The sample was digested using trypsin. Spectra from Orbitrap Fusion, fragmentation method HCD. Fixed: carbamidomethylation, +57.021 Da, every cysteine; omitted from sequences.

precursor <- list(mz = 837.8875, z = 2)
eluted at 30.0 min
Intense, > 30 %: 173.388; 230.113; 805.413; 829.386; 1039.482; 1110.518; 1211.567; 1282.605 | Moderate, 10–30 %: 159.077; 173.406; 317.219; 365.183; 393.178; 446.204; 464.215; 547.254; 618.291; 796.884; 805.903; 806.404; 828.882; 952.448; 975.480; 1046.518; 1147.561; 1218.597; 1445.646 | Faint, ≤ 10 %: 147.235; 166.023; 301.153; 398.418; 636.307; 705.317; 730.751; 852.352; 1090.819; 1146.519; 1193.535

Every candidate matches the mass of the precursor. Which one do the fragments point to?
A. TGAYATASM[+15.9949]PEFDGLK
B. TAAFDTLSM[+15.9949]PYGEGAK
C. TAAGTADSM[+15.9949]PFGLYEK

Candidate A.

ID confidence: almost certain
Assigned peaks:
m/z 159.077: b2
m/z 230.113: b3
m/z 317.219: y3
m/z 365.183: a4
m/z 393.178: b4
m/z 446.204: b5-18
m/z 464.215: b5
m/z 547.254: b6-18
m/z 618.291: b7-18
m/z 636.307: b7
m/z 705.317: b8-18
m/z 805.413: y7
m/z 828.882: precursor-18^2
m/z 829.386: precursor-17^2
m/z 852.352: b9-18
m/z 952.448: y8
m/z 975.480: y9-64
m/z 1039.482: y9
m/z 1046.518: y10-64
m/z 1110.518: y10
m/z 1147.561: y11-64
m/z 1211.567: y11
m/z 1218.597: y12-64
m/z 1282.605: y12